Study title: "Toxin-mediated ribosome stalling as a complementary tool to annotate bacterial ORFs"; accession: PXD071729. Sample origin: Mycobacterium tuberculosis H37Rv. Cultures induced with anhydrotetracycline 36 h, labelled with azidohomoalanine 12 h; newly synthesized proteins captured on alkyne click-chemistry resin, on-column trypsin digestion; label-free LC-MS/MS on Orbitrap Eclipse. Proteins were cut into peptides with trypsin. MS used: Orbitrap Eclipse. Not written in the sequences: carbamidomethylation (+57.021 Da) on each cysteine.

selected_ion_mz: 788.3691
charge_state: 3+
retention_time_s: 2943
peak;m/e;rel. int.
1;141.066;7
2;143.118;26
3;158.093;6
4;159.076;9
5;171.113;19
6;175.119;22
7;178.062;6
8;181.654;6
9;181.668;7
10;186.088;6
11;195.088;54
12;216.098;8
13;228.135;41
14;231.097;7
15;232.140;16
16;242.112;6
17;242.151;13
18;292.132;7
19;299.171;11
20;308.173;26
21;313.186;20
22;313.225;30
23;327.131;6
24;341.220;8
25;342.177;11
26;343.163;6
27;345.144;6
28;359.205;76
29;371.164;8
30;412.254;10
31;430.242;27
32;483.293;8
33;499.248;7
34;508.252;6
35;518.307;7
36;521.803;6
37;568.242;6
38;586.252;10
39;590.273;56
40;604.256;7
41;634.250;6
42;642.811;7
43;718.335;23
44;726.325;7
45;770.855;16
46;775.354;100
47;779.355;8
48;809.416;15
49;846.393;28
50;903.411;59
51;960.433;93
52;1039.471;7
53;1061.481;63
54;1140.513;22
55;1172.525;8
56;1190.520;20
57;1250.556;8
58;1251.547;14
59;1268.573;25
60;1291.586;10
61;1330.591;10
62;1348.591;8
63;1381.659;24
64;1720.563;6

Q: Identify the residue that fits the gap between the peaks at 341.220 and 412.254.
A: That is a gap of 71.034, so it matches alanine (A) (residue mass 71.037).

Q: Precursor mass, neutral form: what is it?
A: 2362.085 Da, found by subtracting 1.00728 from the m/z and multiplying the difference by 3.

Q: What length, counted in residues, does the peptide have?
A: Number of residues: 26.

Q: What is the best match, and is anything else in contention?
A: VAGIAADTGSATGTETGGAGQCAPSR (confidence 0.99)

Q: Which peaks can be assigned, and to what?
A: 175.119 = y1 +R, 359.205 = y3 +PS, 430.242 = y4 +A, 590.273 = y5 +C, 718.335 = y6 +Q, 775.354 = y7 +G, 846.393 = y8 +A, 903.411 = y9 +G, 960.433 = y10 +G, 1061.481 = y11 +T, 1190.520 = y12 +E, 1348.591 = y14 +GT, 171.113 = b2 +VA, 228.135 = b3 +G, 341.220 = b4 +I, 412.254 = b5 +A, 483.293 = b6 +A, 158.093 = y1-NH3, 342.177 = y3-NH3, 1172.525 = y12-H2O, 1330.591 = y14-H2O, 143.118 = a2, 313.225 = a4, 141.066 = internal TG-H2O, 159.076 = internal TG, 186.088 = internal GQ, 216.098 = internal GSA, 231.097 = internal TE, 242.151 = internal AGI, 313.186 = internal AGIA, 345.144 = internal ADTG

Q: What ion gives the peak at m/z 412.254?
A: It is b5 at m/z 412.254: the first 5 residues (VAGIA), charge 1+.

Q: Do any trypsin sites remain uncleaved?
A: None.